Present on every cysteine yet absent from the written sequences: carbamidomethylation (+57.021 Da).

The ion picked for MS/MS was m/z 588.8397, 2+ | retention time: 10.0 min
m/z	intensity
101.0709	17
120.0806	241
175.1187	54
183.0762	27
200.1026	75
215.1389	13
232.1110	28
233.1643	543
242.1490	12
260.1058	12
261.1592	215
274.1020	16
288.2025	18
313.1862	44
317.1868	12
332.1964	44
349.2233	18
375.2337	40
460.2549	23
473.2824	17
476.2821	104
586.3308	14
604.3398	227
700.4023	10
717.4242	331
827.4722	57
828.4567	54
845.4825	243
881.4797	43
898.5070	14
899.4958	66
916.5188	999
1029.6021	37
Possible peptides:
- FIAQLQTSIR - 0.99
Molecular formula: C53H89N15O15
Monoisotopic mass: 1175.6663 Da
Error: -1.2 ppm
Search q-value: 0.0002
Precursor neutral mass: 1175.665 Da
Order not shown by the fragments: none
Explained peaks: 101.0709 immonium Q, 120.0806 immonium F, 175.1187 y1, 200.1026 internal-AQ, 233.1643 a2, 242.1490 internal-QL, 261.1592 b2, 288.2025 y2, 313.1862 internal-IAQ, 332.1964 b3, 375.2337 y3, 460.2549 b4, 476.2821 y4, 586.3308 y5-H2O, 604.3398 y5, 700.4023 y6-NH3, 717.4242 y6, 827.4722 y7-H2O, 828.4567 y7-NH3, 845.4825 y7, 898.5070 y8-H2O, 899.4958 y8-NH3, 916.5188 y8, 1029.6021 y9

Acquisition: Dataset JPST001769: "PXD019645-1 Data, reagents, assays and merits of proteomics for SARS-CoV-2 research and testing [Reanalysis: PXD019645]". Protease used: trypsin. The measurements were made on Orbitrap Fusion Lumos.